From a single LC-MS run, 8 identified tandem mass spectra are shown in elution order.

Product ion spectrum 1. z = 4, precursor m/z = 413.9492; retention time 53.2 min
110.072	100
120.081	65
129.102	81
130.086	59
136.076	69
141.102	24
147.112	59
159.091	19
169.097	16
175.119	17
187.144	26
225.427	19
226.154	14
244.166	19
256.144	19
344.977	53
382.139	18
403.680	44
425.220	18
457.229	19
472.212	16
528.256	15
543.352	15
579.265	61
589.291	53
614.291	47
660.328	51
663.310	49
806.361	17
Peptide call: AERDYVIHEDFMK (confidence 90%)
Modified residues: none; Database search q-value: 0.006; Measured neutral mass: 1651.768 Da
Assignments: 110.072 = imm(H) | 120.081 = imm(F) | 129.102 = y1-H2O | 130.086 = y1-NH3 | 136.076 = imm(Y) | 147.112 = y1 | 403.680 = y6++ | 425.220 = y3 | 472.212 = b4 | 806.361 = y6

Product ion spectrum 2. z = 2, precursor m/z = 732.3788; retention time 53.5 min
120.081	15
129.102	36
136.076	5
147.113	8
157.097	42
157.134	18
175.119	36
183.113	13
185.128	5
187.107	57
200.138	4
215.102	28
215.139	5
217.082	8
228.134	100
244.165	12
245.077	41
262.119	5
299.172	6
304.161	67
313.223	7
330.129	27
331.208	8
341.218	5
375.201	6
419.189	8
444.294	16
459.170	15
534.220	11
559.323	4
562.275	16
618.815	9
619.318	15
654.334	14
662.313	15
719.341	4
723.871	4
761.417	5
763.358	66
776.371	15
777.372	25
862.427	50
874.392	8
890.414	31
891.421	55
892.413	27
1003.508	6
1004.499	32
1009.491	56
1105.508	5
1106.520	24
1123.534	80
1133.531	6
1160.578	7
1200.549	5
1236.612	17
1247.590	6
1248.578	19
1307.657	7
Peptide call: GVAINFVTKDDER (confidence 99%)
Modified residues: none; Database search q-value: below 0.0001; Measured neutral mass: 1462.743 Da
Assignments: 120.081 = imm(F) | 129.102 = a2 | 157.097 = b2 | 157.134 = int AI-CO | 175.119 = y1 | 185.128 = int AI | 200.138 = a3 | 217.082 = int DE-CO | 228.134 = b3 | 245.077 = int DE | 262.119 = int NF | 299.172 = int AIN | 304.161 = y2 | 313.223 = a4 | 341.218 = b4 | 375.201 = int INF | 419.189 = y3 | 534.220 = y4 | 562.275 = y9++ | 618.815 = y10++ | 654.334 = y11++ | 662.313 = y5 | 723.871 = precursor-NH3++ | 763.358 = y6 | 862.427 = y7 | 1009.491 = y8 | 1106.520 = y9-NH3 | 1123.534 = y9 | 1236.612 = y10 | 1307.657 = y11

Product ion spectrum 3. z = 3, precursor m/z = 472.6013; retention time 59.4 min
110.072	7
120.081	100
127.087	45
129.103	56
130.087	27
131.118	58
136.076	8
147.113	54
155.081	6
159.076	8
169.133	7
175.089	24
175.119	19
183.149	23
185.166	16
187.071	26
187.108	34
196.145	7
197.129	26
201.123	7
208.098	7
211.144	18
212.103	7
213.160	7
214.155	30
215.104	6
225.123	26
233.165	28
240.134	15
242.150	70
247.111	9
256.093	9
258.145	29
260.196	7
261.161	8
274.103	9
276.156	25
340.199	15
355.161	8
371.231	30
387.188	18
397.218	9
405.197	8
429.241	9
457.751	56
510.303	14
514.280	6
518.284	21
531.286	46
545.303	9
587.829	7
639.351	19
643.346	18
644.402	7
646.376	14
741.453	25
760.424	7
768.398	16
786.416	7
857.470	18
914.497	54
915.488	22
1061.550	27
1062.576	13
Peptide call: LQIFGPNKLEEK (confidence 99%)
Modified residues: none; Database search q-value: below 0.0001; Measured neutral mass: 1414.782 Da
Assignments: 120.081 = imm(F) | 127.087 = int GP-CO | 129.103 = y1-H2O | 130.087 = y1-NH3 | 147.113 = y1 | 155.081 = int GP | 212.103 = int PN | 214.155 = a2 | 225.123 = b2-NH3 | 233.165 = int IF-CO | 242.150 = b2 | 258.145 = y2-H2O | 261.161 = int IF | 276.156 = y2 | 340.199 = int PNK | 371.231 = int KLE | 387.188 = y3-H2O | 397.218 = int GPNK | 405.197 = y3 | 429.241 = y7++ | 457.751 = y8++ | 518.284 = y4 | 531.286 = y9++ | 587.829 = y10++ | 639.351 = b6-NH3 | 643.346 = y11-NH3++ | 646.376 = y5 | 760.424 = y6 | 857.470 = y7 | 914.497 = y8

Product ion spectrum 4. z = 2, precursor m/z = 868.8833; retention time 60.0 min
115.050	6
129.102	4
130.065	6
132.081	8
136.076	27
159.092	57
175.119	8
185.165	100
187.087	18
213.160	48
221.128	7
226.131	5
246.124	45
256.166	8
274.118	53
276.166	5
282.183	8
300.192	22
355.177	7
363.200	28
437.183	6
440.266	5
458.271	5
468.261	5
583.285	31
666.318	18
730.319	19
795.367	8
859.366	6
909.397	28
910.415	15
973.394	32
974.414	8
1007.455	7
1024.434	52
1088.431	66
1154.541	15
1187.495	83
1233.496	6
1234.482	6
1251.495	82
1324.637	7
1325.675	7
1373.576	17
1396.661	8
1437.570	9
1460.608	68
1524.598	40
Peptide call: LVSWYDNEM(+15.99)GYSTR (confidence 99%)
Modified residues: oxidation on M9; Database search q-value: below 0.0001; Measured neutral mass: 1735.752 Da
Assignments: 136.076 = imm(Y) | 159.092 = imm(W) | 175.119 = y1 | 185.165 = a2 | 213.160 = b2 | 246.124 = int SW-CO | 274.118 = int SW | 276.166 = y2 | 282.183 = b3-H2O | 300.192 = b3 | 363.200 = y3 | 437.183 = int SWY | 468.261 = b4-H2O | 583.285 = y5 | 666.318 = y6-CH4SO | 730.319 = y6 | 795.367 = y7-CH4SO | 859.366 = y7 | 1007.455 = b8 | 1024.434 = y9-CH4SO | 1088.431 = y9 | 1187.495 = y10-CH4SO | 1233.496 = y10-H2O | 1234.482 = y10-NH3 | 1251.495 = y10 | 1373.576 = y11-CH4SO | 1437.570 = y11 | 1460.608 = y12-CH4SO | 1524.598 = y12

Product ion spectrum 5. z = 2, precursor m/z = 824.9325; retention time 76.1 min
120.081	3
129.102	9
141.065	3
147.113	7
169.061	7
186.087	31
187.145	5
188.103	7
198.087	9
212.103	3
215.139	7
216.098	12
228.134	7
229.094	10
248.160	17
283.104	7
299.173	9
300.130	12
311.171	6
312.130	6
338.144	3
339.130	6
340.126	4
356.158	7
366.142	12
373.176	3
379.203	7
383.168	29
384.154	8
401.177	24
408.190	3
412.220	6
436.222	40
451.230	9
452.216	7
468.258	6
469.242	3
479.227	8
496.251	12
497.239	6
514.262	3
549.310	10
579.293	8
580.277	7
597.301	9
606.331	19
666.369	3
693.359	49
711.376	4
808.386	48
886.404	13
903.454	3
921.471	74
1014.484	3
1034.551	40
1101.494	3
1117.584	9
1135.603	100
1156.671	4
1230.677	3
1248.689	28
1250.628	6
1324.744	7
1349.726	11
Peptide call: ANNTLTIIDSGIGMTK (confidence 99%)
Modified residues: none; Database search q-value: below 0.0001; Measured neutral mass: 1647.850 Da
Assignments: 129.102 = y1-H2O | 147.113 = y1 | 169.061 = b2-NH3 | 186.087 = b2 | 187.145 = int TL-CO | 188.103 = int NT-CO | 198.087 = int NT-H2O | 215.139 = int TL | 216.098 = int NT | 228.134 = int GIG | 229.094 = int NN | 248.160 = y2 | 283.104 = b3-NH3 | 300.130 = b3 | 379.203 = y3 | 383.168 = b4-H2O | 384.154 = b4-NH3 | 401.177 = b4 | 436.222 = y4 | 496.251 = b5-H2O | 497.239 = b5-NH3 | 514.262 = b5 | 549.310 = y5 | 597.301 = b6-H2O | 606.331 = y6 | 666.369 = y13-H2O++ | 693.359 = y7 | 808.386 = y8 | 903.454 = y9-H2O | 921.471 = y9 | 1034.551 = y10 | 1117.584 = y11-H2O | 1135.603 = y11 | 1230.677 = y12-H2O | 1248.689 = y12 | 1349.726 = y13

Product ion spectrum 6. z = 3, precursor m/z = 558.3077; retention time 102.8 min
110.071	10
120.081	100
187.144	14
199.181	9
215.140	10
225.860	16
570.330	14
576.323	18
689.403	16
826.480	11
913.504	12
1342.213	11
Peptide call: GDFTILLSHIVLGC(+57.02)K (confidence 90%)
Modified residues: carbamidomethylation on C14; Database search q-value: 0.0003; Measured neutral mass: 1671.901 Da
Assignments: 110.071 = imm(H) | 120.081 = imm(F) | 187.144 = int TI-CO | 215.140 = int TI | 570.330 = y10++ | 576.323 = y5 | 689.403 = y6 | 913.504 = y8

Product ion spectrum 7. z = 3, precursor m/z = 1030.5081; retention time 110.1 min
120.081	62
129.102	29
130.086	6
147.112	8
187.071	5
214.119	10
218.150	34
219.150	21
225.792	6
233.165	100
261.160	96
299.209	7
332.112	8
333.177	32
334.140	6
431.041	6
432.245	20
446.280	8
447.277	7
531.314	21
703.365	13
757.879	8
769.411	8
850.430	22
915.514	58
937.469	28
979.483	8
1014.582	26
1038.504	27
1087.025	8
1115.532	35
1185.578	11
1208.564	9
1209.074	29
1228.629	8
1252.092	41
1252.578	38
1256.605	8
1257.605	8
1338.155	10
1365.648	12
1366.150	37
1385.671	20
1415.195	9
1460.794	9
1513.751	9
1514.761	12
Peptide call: LFVGGLSWGTDDQSLKEAFTSFGDVVDAK (confidence 99%)
Modified residues: none; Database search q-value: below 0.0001; Measured neutral mass: 3088.502 Da
Assignments: 120.081 = imm(F) | 129.102 = y1-H2O | 130.086 = y1-NH3 | 147.112 = y1 | 187.071 = int DA | 214.119 = int VGG | 218.150 = y2 | 233.165 = a2 | 261.160 = b2 | 332.112 = int TDD | 333.177 = y3 | 432.245 = y4 | 531.314 = y5 | 703.365 = y7 | 850.430 = y8 | 937.469 = y9 | 1038.504 = y10 | 1087.025 = y20++ | 1115.532 = y21++ | 1185.578 = y11 | 1208.564 = y22++ | 1252.092 = y23++ | 1256.605 = y12 | 1257.605 = y12 iso1 | 1365.648 = y26++ | 1385.671 = y13 | 1415.195 = y27++ | 1513.751 = y14 | 1514.761 = y14 iso1

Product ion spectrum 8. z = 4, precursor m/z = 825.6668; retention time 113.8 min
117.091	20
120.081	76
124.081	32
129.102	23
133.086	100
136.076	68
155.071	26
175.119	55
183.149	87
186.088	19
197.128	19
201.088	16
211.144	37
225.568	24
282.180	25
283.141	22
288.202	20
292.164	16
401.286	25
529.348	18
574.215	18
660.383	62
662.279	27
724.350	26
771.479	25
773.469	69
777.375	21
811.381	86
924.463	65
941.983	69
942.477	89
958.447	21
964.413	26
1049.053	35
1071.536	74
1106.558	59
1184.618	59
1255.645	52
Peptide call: QAFDEAIAELDTLGEESYKDSTLIMQLLR (confidence 90%)
Modified residues: none; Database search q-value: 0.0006; Measured neutral mass: 3298.638 Da
Assignments: 120.081 = imm(F) | 136.076 = imm(Y) | 175.119 = y1 | 288.202 = y2 | 401.286 = y3 | 529.348 = y4 | 574.215 = b5-NH3 | 660.383 = y5 | 662.279 = b6 | 773.469 = y6 | 941.983 = y16++ | 942.477 = y16++ iso1 | 1049.053 = y18++ | 1106.558 = y19++

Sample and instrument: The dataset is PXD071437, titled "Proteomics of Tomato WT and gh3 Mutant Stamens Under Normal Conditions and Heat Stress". The sample analysed here came from Solanum lycopersicum. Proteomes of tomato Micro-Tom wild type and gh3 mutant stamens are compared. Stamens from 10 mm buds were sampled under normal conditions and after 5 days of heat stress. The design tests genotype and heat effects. Recorded for this sample: strain: Micro-Tom; material: stamens from 10 mm floral buds. The protein sample was treated with trypsin for digestion. Instrument | Q Exactive.